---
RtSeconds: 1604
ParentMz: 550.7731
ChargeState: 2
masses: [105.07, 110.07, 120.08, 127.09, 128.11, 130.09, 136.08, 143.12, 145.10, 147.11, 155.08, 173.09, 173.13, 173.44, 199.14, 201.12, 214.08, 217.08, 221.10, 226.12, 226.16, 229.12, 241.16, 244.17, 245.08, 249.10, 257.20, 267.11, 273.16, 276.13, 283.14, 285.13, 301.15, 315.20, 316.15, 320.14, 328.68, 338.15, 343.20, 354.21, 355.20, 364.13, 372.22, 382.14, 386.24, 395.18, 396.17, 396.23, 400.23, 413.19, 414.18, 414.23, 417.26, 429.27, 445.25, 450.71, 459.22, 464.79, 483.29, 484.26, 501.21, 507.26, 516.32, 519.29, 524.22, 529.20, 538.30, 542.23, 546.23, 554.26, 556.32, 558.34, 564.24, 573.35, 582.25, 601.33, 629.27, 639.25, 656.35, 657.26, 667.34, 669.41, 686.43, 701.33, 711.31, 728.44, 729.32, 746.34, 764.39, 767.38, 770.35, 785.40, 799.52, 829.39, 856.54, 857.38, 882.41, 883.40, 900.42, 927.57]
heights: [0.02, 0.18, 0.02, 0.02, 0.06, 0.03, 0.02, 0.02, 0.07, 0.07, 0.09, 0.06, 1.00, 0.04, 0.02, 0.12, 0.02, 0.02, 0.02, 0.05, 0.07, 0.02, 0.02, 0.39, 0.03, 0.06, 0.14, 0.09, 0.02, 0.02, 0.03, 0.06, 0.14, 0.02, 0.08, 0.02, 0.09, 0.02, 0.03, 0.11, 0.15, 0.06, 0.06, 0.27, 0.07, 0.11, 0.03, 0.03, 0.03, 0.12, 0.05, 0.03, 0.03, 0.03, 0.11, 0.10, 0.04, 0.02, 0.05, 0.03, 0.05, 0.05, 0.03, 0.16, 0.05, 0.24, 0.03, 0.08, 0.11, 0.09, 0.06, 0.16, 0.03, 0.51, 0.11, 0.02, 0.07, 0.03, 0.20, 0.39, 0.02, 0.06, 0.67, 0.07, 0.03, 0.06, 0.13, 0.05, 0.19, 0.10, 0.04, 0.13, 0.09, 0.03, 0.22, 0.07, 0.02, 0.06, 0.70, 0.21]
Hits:
* SIDEHFQPK (confidence 99%)
Theoretical neutral mass: 1099.5298 Da
Precursor mass error: +1.7 ppm
Bond coverage: 8 of 8
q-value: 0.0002
Protein: Prolyl 3-hydroxylase OGFOD1 (OGFOD1, Q8N543)
Residues: 186-194
Order taken from the database: none
Assignments: {"173.13": "a2+", "900.42": "y7+", "244.17": "y2+", "382.14": "internal DEH", "529.20": "internal DEHF", "656.35": "y5+", "110.07": "imm(H)", "519.29": "y4+", "355.20": "y3-NH3+", "785.40": "y6+", "729.32": "b6+", "201.12": "b2+", "413.19": "internal HFQ", "582.25": "b5+", "354.21": "y3-H2O+", "450.71": "y7++", "767.38": "y6-H2O+", "328.68": "y5++", "554.26": "a5+", "542.23": "internal EHFQ", "316.15": "b3+", "857.38": "b7+", "147.11": "y1+", "226.16": "y2-H2O+", "701.33": "a6+", "364.13": "internal DEH-H2O", "372.22": "y3+", "883.40": "y7-NH3+", "507.26": "y8++", "414.18": "internal EHF", "130.09": "y1-NH3+", "396.17": "internal EHF-H2O", "829.39": "a7+", "564.24": "b5-H2O+", "711.31": "b6-H2O+", "882.41": "y7-H2O+", "120.08": "imm(F)"}
Further peaks fit a co-eluting peptide: ATAGIIGVNRK [z=2] - b2+ 173.09, b4+ 301.15, b5+ 414.23, y3+ 417.26, y4+ 516.32, y5+ 573.35, y6+ 686.43, y7+ 799.52, y8+ 856.54, y9+ 927.57

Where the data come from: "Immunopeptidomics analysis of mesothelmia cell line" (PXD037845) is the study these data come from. The sample analysed here came from Homo sapiens. Which protease was used? None; the peptides were measured undigested. Analysis was carried out on Orbitrap Fusion.